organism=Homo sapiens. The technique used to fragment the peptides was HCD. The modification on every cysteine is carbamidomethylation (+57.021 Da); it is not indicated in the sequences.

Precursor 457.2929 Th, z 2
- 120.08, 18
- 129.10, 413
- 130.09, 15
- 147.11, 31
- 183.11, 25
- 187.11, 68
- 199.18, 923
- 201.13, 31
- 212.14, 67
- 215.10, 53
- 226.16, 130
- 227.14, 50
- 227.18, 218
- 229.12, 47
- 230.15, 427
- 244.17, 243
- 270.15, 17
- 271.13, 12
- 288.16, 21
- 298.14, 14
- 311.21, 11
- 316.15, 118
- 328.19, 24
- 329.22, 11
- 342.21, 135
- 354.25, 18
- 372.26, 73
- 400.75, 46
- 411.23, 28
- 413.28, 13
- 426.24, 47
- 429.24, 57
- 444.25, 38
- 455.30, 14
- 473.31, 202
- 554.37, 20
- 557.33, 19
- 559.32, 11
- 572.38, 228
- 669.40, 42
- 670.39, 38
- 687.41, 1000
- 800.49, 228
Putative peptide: ILDVTKPK (99%)
Elemental formula: C42H76N10O12 | Calculated mass: 912.5644 Da | Share of listed intensity explained: 96% | Bonds covered: 7 of 7 | Source protein: Leucine zipper transcription factor-like protein 1 (LZTFL1, Q9NQ48) | Taxon: Homo sapiens
Explained peaks: 687.41 y6, 199.18 a2, 230.15 internal TK, 129.10 y1-H2O, 244.17 y2, 572.38 y5, 800.49 y7, 227.18 b2, 473.31 y4, 342.21 b3, 226.16 y2-H2O, 316.15 internal DVT, 372.26 y3, 187.11 internal DV-CO, 212.14 internal TK-H2O, 429.24 internal LDVT, 215.10 internal DV, 227.14 y2-NH3, 229.12 internal LD, 400.75 y7^2+, 669.40 y6-H2O, 444.25 internal DVTK, 147.11 y1, 201.13 internal VT, 183.11 internal VT-H2O, 328.19 internal LDV, 554.37 y5-H2O, 354.25 y3-H2O, 130.09 y1-NH3, 455.30 y4-H2O, 298.14 internal DVT-H2O, 329.22 internal VTK, 311.21 internal VTK-H2O